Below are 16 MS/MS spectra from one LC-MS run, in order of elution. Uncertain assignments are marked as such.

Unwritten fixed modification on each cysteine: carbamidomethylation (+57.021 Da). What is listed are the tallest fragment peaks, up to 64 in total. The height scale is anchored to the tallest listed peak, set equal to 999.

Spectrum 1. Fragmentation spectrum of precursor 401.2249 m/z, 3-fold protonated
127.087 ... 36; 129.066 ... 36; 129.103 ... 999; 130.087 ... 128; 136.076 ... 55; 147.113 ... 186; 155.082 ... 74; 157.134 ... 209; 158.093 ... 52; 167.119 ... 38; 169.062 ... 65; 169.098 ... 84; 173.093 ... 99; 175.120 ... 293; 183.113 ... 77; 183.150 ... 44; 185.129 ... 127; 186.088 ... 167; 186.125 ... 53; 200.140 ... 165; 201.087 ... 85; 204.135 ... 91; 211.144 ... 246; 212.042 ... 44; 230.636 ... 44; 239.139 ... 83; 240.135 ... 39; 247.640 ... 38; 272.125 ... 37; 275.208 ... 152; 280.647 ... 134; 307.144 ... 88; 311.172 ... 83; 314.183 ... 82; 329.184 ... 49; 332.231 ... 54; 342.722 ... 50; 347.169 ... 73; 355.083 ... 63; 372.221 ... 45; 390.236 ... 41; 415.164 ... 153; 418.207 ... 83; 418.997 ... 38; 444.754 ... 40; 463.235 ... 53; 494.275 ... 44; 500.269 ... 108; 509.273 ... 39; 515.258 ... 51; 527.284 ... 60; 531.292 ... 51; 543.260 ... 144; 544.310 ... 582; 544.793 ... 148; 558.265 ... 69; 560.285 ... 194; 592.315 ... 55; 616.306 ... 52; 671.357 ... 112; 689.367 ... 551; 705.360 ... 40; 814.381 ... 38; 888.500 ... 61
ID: LAEAKPAMDKK - 98%
Calculated monoisotopic mass: 1200.6536 Da
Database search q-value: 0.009
Fragment annotation: y1-H2O 129.103 | y1-NH3 130.087 | y1 147.113 | a2 157.134 | b2-H2O 167.119 | b2 185.129 | int AEA 272.125 | y2 275.208 | int EAK-H2O 311.172 | int EAK 329.184 | y3-H2O 372.221 | y3 390.236 | int PAMD 415.164 | y8++ 444.754 | y9-H2O++ 500.269 | y9++ 509.273 | int PAMDK 543.260 | y10++ 544.793 | y5 592.315 | y6-H2O 671.357 | y6 689.367 | y8 888.500

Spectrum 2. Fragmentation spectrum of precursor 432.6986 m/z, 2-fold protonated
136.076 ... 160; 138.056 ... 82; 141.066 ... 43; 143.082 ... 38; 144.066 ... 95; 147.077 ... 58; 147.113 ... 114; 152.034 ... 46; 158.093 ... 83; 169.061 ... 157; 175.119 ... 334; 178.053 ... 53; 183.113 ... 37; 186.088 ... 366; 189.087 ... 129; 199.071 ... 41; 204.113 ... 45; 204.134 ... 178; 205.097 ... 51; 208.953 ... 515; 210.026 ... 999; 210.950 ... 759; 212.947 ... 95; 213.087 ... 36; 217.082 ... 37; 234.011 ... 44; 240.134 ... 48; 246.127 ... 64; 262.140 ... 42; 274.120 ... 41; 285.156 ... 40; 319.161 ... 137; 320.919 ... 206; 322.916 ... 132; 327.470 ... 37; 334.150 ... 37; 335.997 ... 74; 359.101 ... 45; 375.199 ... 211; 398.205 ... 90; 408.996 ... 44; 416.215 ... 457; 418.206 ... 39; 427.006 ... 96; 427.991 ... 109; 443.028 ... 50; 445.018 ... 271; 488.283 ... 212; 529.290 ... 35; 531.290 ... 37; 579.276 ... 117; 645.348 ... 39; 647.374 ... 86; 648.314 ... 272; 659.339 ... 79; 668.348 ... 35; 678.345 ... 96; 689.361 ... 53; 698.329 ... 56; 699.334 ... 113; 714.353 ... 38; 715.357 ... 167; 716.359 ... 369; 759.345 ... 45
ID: DTCIAER - 70%
Fragment annotation: y1-NH3 158.093 | y1 175.119 | a2 189.087 | b2-H2O 199.071 | b2 217.082 | b3-H2O 359.101 | y3 375.199 | y4 488.283 | y5 648.314
Further peaks fit a co-eluting peptide: GQVYPDGK, charge 2, m/z 432.22; its peaks: y1 147.113 | b2 186.088 | y2 204.134 | b3 285.156 | y3 319.161 | y4 416.215 | y5 579.276 | y6 678.345

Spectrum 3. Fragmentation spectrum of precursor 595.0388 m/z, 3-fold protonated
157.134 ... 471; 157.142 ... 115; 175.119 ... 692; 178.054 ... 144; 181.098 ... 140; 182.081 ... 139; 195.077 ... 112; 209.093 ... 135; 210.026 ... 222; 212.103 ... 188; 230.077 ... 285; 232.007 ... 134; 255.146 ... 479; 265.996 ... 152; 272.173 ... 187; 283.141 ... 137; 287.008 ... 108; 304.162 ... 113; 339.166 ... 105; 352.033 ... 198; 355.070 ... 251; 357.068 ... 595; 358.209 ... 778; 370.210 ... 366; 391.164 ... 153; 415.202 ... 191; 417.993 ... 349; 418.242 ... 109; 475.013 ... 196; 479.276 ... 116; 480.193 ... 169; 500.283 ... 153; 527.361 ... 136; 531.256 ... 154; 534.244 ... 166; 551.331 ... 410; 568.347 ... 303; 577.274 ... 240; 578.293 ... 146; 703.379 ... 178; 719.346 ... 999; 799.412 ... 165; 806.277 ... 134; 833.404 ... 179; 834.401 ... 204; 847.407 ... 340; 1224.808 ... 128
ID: not identified

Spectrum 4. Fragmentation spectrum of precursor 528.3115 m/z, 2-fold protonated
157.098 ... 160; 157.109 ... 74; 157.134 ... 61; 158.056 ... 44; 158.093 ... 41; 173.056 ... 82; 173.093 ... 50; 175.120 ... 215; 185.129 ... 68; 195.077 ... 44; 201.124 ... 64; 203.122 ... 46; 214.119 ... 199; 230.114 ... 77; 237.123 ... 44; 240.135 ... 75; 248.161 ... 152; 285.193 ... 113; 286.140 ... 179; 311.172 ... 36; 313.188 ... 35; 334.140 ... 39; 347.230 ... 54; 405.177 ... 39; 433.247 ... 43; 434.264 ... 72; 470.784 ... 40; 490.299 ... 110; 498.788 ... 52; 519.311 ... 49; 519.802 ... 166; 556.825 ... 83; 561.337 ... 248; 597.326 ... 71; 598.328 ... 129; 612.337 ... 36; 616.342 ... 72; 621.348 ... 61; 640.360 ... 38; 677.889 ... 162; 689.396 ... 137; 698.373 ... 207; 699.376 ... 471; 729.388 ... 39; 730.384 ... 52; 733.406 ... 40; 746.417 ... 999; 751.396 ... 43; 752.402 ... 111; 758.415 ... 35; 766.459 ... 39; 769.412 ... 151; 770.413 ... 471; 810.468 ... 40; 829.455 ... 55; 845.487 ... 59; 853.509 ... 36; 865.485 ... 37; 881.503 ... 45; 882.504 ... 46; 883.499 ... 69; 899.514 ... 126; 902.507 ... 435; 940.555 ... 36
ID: RPMLAAVAAR - 55%
Fragment annotation: y1-H2O 157.109 | y1-NH3 158.093 | y1 175.120 | precursor-H2O++ 519.311 | precursor-NH3++ 519.802 | b6 640.360 | b8 810.468 | a9 853.509 | b9 881.503 | b9 13C 882.504 | y9 899.514

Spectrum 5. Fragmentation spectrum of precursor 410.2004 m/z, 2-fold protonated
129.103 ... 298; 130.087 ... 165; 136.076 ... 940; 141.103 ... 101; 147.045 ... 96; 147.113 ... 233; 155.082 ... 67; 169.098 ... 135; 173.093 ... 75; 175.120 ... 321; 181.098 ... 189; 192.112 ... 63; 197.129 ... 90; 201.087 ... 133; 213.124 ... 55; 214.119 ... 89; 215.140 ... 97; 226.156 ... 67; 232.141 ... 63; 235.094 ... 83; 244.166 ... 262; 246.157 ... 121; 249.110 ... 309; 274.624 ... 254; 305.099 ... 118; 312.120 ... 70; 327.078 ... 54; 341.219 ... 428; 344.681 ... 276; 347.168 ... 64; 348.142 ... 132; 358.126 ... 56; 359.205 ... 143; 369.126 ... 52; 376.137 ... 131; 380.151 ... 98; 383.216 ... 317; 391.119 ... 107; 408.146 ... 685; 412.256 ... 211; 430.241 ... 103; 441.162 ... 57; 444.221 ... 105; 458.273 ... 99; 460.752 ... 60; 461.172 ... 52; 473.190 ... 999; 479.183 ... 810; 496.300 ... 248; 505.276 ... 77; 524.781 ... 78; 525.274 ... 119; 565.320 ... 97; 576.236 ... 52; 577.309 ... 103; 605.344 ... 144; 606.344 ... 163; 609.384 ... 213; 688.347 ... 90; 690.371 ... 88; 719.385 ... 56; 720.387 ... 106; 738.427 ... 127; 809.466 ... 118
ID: M(+15.99)TTEPPK - 30%
Fragment annotation: y1-H2O 129.103 | y1-NH3 130.087 | y1 147.113 | y2-H2O 226.156 | y2 244.166 | y3 341.219 | b4-H2O 461.172 | b4 479.183 | b5 576.236
Further peaks fit a co-eluting peptide: YQEAELLHAR, charge 3, m/z 410.55; its peaks: y1 175.120 | y2 246.157 | y3 383.216 | y4 496.300 | y5 609.384 | y6 738.427 | y7 809.466

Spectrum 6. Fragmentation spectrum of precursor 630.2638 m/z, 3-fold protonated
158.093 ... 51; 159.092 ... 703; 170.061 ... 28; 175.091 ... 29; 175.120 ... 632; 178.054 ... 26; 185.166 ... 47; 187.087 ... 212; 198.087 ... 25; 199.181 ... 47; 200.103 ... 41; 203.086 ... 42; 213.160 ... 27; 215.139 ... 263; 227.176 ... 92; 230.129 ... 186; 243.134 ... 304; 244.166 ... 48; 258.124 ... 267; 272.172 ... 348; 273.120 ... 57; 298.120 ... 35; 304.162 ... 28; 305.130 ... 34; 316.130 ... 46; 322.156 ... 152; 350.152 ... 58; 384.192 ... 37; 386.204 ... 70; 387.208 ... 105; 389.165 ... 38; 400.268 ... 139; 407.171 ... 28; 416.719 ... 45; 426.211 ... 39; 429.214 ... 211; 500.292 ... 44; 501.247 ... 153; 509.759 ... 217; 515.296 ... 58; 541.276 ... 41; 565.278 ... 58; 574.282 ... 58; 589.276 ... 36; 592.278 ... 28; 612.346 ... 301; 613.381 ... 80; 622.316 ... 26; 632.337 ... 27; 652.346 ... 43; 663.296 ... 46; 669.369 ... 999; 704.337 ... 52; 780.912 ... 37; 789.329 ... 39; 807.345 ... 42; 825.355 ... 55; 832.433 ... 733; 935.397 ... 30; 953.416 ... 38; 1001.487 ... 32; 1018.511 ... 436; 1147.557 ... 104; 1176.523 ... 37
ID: unidentified

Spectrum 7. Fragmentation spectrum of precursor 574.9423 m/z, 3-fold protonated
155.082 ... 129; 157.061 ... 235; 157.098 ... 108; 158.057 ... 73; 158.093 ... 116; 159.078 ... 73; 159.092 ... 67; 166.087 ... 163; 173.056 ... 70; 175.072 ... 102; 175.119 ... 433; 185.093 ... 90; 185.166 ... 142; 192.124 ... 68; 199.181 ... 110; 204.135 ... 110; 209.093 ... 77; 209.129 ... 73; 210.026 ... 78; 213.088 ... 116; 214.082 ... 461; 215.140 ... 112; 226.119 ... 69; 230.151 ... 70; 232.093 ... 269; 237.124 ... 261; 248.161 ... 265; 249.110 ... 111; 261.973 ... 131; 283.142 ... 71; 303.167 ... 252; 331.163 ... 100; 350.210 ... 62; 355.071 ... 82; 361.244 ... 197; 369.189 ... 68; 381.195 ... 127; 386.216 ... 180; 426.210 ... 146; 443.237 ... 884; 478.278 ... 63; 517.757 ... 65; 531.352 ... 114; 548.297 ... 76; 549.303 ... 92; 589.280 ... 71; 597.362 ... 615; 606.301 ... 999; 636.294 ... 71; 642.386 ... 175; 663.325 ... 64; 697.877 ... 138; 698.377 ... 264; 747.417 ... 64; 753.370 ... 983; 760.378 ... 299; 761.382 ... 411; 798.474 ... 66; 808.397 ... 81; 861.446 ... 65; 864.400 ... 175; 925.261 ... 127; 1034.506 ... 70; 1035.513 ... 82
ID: not identified

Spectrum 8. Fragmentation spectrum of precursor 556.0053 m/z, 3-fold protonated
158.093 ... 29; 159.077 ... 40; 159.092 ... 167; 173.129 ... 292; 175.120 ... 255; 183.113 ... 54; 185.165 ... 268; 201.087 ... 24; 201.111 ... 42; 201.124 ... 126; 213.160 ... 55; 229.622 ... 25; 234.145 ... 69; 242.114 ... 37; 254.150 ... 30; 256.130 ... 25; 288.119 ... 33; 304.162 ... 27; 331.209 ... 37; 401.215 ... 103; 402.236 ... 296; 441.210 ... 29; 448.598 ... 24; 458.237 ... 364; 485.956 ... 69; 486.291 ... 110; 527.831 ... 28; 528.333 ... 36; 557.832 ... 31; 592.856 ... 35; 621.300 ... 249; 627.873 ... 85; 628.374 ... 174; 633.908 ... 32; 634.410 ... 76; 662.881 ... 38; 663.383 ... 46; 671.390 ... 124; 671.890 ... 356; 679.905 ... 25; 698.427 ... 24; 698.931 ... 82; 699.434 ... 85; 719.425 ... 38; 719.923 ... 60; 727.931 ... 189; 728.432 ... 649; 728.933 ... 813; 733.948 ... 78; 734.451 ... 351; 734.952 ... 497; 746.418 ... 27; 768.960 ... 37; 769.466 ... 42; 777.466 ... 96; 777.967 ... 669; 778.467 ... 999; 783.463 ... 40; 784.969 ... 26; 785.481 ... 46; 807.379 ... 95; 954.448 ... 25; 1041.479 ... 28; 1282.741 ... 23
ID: unassigned

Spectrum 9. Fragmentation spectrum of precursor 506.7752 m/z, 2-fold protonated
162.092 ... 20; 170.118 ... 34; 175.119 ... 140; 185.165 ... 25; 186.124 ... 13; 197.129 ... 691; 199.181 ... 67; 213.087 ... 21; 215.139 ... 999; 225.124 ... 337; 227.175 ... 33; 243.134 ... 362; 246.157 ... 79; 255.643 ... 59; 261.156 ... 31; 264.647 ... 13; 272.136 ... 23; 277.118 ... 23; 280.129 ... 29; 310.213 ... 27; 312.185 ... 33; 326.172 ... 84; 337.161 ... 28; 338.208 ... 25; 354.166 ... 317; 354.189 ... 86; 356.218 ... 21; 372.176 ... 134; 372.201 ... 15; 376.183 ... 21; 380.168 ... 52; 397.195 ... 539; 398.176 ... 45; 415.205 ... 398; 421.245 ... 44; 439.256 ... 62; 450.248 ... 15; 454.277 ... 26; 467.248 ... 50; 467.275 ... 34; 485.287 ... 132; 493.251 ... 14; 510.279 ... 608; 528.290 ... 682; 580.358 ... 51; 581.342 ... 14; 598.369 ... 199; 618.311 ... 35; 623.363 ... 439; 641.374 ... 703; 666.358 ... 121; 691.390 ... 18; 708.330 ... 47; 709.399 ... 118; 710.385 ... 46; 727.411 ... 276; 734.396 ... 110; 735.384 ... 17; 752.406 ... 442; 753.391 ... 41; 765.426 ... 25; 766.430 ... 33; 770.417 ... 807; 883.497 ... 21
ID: ELEAPAVAGR - 70%
Fragment annotation: y1 175.119 | a2 215.139 | b2-H2O 225.124 | b2 243.134 | b3-H2O 354.166 | b3 372.176 | y7 641.374 | y8-H2O 752.406 | y8-NH3 753.391 | y8 770.417 | y9 883.497
Further peaks fit a co-eluting peptide: RPLSPDVMEIDNK, charge 3, m/z 505.26; its peaks: y2 261.156 | y3 376.183 | b4 454.277 | y5 618.311 | b6 666.358 | b7 765.426

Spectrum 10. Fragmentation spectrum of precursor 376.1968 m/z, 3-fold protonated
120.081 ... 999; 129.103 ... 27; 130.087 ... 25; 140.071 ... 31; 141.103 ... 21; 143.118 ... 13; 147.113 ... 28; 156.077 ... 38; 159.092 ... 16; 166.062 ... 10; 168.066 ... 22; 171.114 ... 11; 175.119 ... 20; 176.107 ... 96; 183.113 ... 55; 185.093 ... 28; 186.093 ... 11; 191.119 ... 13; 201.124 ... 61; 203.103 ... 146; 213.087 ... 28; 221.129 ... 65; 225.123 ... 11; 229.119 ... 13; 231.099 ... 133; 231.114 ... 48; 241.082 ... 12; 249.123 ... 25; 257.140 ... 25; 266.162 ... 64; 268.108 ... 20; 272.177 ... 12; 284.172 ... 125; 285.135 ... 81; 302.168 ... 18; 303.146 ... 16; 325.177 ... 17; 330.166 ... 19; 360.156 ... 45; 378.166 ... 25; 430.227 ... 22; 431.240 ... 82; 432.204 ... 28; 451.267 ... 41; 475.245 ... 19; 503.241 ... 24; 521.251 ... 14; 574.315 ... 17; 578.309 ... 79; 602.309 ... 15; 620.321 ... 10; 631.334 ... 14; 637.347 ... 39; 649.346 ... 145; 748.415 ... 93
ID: FTEVAFFHK at M+1 - 90%
Calculated monoisotopic mass: 1124.5655 Da
Fragment annotation: immonium F 120.081 | y1-H2O 129.103 | y1-NH3 130.087 | int VA-CO 143.118 | y1 147.113 | int VA 171.114 | int EV-CO 201.124 | int TE-CO 203.103 | int TE-H2O 213.087 | a2 221.129 | int EV 229.119 | int TE 231.099 | b2-H2O 231.114 | b2 249.123 | int FH-CO 257.140 | y2-H2O 266.162 | y2 284.172 | int FH 285.135 | y5++ 325.177 | int TEV 330.166 | b3-H2O 360.156 | b3 378.166 | y7-H2O++ 430.227 | y3 431.240 | int FFH 432.204 | int AFFH 503.241 | y4 578.309 | y5 649.346 | y6 748.415

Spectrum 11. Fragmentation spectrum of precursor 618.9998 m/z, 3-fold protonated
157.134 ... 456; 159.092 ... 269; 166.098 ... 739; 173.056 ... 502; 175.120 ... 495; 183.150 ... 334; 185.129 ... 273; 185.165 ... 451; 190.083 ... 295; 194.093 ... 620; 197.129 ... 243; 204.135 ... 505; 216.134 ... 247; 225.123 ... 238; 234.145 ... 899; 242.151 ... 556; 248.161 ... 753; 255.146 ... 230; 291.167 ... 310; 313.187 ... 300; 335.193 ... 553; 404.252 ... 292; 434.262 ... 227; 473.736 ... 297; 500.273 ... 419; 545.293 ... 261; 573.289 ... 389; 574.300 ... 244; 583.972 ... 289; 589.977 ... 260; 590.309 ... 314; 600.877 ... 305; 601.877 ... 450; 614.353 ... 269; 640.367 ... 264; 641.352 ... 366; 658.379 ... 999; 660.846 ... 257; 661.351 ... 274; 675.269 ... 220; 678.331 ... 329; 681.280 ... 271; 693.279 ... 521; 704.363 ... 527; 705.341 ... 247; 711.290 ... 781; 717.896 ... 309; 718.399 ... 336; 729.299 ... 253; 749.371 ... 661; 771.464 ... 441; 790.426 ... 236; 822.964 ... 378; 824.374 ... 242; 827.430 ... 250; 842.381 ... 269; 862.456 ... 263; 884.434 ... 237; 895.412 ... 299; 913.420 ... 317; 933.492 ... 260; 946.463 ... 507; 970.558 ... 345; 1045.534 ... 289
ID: not identified

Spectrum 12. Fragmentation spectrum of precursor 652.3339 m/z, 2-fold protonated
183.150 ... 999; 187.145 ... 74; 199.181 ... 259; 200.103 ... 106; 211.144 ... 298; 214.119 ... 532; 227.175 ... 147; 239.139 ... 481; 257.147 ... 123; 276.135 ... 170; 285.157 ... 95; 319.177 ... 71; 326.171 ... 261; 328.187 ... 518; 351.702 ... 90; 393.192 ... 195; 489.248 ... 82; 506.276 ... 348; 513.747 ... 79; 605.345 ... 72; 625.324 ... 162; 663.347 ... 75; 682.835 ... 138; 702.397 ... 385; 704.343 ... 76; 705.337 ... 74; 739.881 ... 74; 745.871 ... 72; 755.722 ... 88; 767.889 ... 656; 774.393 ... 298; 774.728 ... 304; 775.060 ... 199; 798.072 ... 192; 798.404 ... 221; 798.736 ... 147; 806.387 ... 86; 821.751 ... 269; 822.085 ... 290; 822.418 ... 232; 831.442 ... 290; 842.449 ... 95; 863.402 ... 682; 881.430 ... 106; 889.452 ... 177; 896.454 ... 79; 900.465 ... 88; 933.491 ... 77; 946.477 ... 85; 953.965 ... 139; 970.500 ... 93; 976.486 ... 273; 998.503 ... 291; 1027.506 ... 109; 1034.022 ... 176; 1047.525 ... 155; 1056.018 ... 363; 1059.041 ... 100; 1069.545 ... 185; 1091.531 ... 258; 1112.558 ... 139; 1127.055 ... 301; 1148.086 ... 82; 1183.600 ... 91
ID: LPDGCRVVTMR - 65%
Fragment annotation: a2 183.150 | b2 211.144 | b3 326.171 | y4-NH3 489.248 | y4 506.276 | y5 605.345 | b9 998.503

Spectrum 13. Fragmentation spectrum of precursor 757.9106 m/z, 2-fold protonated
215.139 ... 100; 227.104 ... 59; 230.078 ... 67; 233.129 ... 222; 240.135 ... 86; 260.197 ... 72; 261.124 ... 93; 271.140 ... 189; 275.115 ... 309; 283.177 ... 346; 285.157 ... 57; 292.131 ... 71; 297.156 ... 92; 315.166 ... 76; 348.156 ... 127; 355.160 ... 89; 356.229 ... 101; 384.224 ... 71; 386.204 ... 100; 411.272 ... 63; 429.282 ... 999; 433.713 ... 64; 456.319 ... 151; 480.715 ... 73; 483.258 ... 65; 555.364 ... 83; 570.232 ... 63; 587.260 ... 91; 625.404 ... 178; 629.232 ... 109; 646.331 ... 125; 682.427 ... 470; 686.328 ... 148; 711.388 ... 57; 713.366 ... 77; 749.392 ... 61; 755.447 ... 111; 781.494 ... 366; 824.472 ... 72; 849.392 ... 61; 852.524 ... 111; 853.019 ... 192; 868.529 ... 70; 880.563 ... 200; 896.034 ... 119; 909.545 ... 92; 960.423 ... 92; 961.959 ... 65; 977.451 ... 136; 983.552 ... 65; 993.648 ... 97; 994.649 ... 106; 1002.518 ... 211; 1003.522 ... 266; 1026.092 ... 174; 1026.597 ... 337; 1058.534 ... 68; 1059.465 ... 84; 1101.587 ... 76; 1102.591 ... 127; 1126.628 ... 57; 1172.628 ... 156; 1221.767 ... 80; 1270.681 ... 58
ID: EIFEQLAEPVIAR - 40%
Fragment annotation: a2 215.139 | y5 555.364 | precursor-NH3++ 749.392 | y7 755.447 | y8 868.529

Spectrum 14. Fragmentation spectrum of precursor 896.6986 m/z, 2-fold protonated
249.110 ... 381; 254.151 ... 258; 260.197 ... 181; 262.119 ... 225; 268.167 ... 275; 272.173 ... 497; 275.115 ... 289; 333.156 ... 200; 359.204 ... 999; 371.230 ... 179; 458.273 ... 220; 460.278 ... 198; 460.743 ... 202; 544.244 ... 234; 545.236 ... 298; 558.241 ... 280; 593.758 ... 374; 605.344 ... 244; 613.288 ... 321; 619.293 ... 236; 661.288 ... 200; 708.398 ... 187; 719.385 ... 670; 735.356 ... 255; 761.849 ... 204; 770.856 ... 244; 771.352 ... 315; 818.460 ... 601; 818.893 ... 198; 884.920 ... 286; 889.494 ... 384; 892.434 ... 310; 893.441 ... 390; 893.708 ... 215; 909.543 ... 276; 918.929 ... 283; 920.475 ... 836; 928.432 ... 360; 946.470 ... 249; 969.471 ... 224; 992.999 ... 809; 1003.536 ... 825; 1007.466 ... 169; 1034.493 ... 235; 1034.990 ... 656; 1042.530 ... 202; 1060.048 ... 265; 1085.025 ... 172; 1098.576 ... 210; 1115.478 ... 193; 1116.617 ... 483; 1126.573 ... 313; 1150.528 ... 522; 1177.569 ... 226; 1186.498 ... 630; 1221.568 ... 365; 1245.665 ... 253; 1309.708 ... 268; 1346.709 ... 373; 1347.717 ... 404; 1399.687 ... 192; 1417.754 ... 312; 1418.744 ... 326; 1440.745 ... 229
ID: none found

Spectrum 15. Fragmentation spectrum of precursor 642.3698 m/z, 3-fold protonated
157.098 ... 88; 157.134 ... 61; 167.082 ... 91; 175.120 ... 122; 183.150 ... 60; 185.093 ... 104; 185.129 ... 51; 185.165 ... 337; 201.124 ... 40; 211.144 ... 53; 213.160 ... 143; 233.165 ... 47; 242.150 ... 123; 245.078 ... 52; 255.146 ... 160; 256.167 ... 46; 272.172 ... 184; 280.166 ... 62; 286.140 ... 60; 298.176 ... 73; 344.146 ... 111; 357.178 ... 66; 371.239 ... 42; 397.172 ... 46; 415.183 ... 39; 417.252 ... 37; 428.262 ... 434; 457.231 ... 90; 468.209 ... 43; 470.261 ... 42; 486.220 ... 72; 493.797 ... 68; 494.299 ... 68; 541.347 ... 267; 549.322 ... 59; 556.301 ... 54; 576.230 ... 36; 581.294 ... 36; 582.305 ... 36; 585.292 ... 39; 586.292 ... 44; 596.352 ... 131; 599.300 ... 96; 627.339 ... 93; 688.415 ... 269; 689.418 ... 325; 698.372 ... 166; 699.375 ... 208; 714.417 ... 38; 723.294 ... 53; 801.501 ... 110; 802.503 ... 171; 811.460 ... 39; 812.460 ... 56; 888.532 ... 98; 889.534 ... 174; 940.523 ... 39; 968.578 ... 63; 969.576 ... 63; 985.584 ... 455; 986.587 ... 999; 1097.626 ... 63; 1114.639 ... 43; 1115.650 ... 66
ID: LVEDVAALQPSLFLGVPR at M+1 - 90%
Calculated monoisotopic mass: 1923.0829 Da
Fragment annotation: int GV 157.098 | int AL-CO 157.134 | int PS-H2O 167.082 | y1 175.120 | int PS 185.093 | int AL 185.129 | a2 185.165 | int SL 201.124 | b2 213.160 | int LQ 242.150 | int ED 245.078 | y2-NH3 255.146 | int AAL 256.167 | y2 272.172 | int PSL-H2O 280.166 | int DVA 286.140 | int PSL 298.176 | int VED 344.146 | int DVAA 357.178 | y3 371.239 | int EDVA 415.183 | int FLGV 417.252 | y4 428.262 | b4 457.231 | y5 541.347 | b5 556.301 | b6 627.339 | y6 688.415 | y6 13C 689.418 | b7 698.372 | b7 13C 699.375 | y7 801.501 | y7 13C 802.503 | b8 811.460 | b8 13C 812.460 | y8 888.532 | y8 13C 889.534 | y9 985.584 | y9 13C 986.587

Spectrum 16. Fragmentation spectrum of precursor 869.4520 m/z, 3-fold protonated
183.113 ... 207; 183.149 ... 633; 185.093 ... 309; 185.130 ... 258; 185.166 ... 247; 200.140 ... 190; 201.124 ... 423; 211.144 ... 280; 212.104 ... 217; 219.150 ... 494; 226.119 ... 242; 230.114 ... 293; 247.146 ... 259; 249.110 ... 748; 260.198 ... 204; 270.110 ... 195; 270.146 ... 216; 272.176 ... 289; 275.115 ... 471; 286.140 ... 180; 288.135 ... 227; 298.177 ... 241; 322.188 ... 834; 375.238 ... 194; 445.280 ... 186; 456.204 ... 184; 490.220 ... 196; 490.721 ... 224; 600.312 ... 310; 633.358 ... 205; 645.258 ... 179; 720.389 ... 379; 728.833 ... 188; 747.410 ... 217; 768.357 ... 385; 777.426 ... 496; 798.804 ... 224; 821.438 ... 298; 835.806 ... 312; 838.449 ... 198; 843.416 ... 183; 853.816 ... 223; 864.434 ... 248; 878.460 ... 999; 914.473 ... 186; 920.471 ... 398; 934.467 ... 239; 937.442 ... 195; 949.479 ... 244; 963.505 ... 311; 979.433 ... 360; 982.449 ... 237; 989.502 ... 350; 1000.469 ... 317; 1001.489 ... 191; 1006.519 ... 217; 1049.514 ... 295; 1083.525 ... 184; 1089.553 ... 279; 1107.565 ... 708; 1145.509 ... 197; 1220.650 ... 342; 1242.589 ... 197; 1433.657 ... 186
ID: FVGTGYFDLVSTVITQGTSSTNALK - 90%
Calculated monoisotopic mass: 2605.3275 Da
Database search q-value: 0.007
Fragment annotation: a2 219.150 | b2 247.146 | y2 260.198 | y4 445.280 | y6 633.358 | y7 720.389 | y8 821.438 | y9 878.460 | y10 1006.519 | y11-H2O 1089.553 | y11 1107.565 | y12 1220.650

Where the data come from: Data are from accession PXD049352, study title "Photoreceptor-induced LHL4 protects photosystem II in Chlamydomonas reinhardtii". In terms of species, the sample is from Chlamydomonas reinhardtii. Mildly lysed cells crosslinked with DMTMM, thylakoids purified and separated by BN-PAGE; LHL4 bands excised, re-crosslinked, in-gel digested; 180 min LC gradient, Orbitrap Exploris 480, stepped HCD, charge 3-8. The proteins were cleaved with trypsin. Instrument for these spectra: Orbitrap Exploris 480.